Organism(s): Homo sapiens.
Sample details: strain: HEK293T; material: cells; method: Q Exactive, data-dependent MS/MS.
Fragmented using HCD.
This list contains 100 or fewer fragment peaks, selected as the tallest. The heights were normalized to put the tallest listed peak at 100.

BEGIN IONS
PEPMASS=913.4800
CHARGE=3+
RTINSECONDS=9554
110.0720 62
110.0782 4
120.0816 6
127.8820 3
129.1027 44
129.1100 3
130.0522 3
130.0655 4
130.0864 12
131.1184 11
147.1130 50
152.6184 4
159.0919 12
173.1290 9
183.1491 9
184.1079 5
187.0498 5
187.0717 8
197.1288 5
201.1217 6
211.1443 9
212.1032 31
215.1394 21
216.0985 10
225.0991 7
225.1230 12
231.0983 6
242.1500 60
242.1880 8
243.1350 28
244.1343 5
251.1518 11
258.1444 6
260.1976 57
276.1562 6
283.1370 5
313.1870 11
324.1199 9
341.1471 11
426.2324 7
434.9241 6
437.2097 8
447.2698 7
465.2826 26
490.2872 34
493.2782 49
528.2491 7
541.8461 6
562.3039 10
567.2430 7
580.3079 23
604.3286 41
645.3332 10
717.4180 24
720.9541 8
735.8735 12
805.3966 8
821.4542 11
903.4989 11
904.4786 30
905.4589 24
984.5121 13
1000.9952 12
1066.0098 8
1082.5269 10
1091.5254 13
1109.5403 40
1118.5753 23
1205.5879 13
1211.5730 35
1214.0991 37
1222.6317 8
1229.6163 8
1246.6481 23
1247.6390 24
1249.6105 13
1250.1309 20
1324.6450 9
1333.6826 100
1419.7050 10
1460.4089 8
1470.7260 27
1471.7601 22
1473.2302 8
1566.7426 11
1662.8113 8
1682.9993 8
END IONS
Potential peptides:
* KRLEQEKELLHSQNTWLNTELK with an M+1 precursor, probability 0.50
* KRLEQ[+0.9840]EKELLHSQNTWLNTELK, probability 0.40
Protein match: Nucleoprotein TPR (TPR, P12270) | Position in protein: 181-202 | Taxon: Homo sapiens
Fragment matches for the first candidate: 147.1130 = y1, 260.1976 = y2, 490.2872 = y4, 604.3286 = y5, 717.4180 = y6, 903.4989 = y7, 1118.5753 = y9, 1246.6481 = y10, 1333.6826 = y11, 1470.7260 = y12, 735.8735 = y12(2+), 129.1027 = y1-18, 130.0864 = y1-17, 242.1880 = y2-18, 1229.6163 = y10-17, 904.4786 = y15-18(2+), 493.2782 = ELLH internal, 110.0720 = immonium H, 159.0919 = immonium W